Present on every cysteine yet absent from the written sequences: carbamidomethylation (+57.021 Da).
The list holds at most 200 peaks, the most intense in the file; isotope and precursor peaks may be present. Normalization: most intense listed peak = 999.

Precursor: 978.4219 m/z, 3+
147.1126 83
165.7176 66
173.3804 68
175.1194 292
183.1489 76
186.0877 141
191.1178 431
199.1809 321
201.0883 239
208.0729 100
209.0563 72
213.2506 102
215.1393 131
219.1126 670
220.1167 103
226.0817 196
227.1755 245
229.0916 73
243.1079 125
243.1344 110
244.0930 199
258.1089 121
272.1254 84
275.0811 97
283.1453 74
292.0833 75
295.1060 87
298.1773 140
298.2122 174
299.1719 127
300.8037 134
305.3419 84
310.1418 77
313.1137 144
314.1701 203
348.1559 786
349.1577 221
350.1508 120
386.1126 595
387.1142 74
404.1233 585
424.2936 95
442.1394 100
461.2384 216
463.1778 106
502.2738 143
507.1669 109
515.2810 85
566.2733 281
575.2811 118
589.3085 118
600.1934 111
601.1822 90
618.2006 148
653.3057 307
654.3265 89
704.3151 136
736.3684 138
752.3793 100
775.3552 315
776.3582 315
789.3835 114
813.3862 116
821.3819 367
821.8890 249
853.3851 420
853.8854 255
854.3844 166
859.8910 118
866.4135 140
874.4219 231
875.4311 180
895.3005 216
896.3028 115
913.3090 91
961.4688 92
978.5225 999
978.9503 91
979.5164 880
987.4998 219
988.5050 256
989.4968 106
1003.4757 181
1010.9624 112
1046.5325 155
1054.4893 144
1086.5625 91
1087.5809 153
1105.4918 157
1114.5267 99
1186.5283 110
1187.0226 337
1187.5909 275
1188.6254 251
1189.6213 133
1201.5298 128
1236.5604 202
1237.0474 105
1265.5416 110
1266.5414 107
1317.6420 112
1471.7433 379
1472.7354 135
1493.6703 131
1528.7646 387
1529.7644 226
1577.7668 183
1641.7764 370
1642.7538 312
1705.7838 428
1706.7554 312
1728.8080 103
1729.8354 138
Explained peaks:
mz,ion
175.1194,y1 +R
566.2733,y4 +PFM[Oxidation]
653.3057,y5 +S
752.3793,y6 +V
866.4135,y7 +N
1003.4757,y8 +H
1265.5416,y10 +M[Oxidation]D
1705.7838,y14
853.3851,y14^2
1010.9624,y17^2 +TTI
244.0930,b2 +EN
404.1233,b3 +C
913.3090,b7
502.2738,y4-CH4SO
589.3085,y5-CH4SO
1641.7764,y14-CH4SO
821.3819,y14-CH4SO^2
226.0817,b2-H2O
386.1126,b3-H2O
618.2006,b5-H2O
895.3005,b7-H2O
507.1669,internal NCMT
387.1142,b3-H2O 13C
821.8890,y14-CH4SO^2 13C
853.8854,y14^2 13C
854.3844,y14^2 13C2
896.3028,b7-H2O 13C
1266.5414,y10 13C
Candidates:
  ENCMTNYTTIPTEIM[Oxidation]DHNVSPFM[Oxidation]R 0.90
Modifications: oxidation on M15 and oxidation on M23
Precursor error: -2.1 ppm
Share of listed intensity explained: 29%
Bond coverage: 11 of 23
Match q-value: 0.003
Source protein: Sulfotransferase 1A1 (Sult1a1, P17988)
Location: 230-253
Neutral mass: 2932.244 Da
Residues whose order the peaks leave open: E1-N2, M4-Y7, T8-I10, P11-I14, M15-D16, P21-M23

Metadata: In terms of species, the sample is from Rattus norvegicus. Liver homogenized in sodium deoxycholate buffer, reduced/alkylated (TCEP, chloroacetamide), trypsin digested, SDB-RPS StageTip cleanup; nanoLC C18 120 min gradient, Q Exactive HF-X DDA top20 HCD positive mode; MaxQuant LFQ. Sample conditions: strain: Sprague-Dawley; material: liver; treatment: disulfiram; dose: 100 mg/kg body weight; medium: standard diet; time: 12 weeks. Digestion enzyme: trypsin. How were the ions fragmented? By HCD.